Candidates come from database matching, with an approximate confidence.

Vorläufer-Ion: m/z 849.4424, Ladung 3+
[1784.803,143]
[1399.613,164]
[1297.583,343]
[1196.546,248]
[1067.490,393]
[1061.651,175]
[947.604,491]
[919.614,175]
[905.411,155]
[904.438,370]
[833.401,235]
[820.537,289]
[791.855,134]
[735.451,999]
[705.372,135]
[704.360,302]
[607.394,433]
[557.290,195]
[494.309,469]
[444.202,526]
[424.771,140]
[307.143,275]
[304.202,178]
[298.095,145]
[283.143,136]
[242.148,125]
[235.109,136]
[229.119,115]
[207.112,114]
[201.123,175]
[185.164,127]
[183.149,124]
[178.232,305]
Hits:
#1 [Formyl]-RPLVLQLVNSTTEYAEFLHC[Carbamidomethyl]K	0.85
Molecular formula: C114H180N30O34S; Precursor mass error: +2.1 ppm; Cleavages seen: 15 of 20; Organism: Mus musculus; Precursor neutral mass: 2545.305 Da; Residues the ladder does not order: R1-V4, S10-T11, C20-K21
Interpreted peaks: 307.143: y2+, 444.202: y3+, 557.290: y4+, 704.360: y5+, 833.401: y6+, 904.438: y7+, 1067.490: y8+, 1196.546: y9+, 1297.583: y10+, 494.309: b4+, 607.394: b5+, 304.202: b5++, 735.451: b6+, 424.771: b7++, 947.604: b8+, 1061.651: b9+, 791.855: y13-NH3++, 919.614: a8+, 207.112: int. YA-CO, 235.109: int. YA, 242.148: int. LQ, 298.095: int. HC[Carbamidomethyl]

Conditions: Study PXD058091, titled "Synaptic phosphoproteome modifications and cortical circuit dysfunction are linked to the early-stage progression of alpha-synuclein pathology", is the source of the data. Sampled organism(s): Mus musculus. Experimental condition: strain: C57; material: sensorimotor cortex homogenate; treatment: alpha-synuclein preformed fibrils; time: 3 months post-injection; extract: phosphopeptide enrichment (PolyMAC). The peptides come from proteins digested with trypsin. Spectra were acquired by HCD fragmentation; the instrument was Orbitrap Fusion Lumos.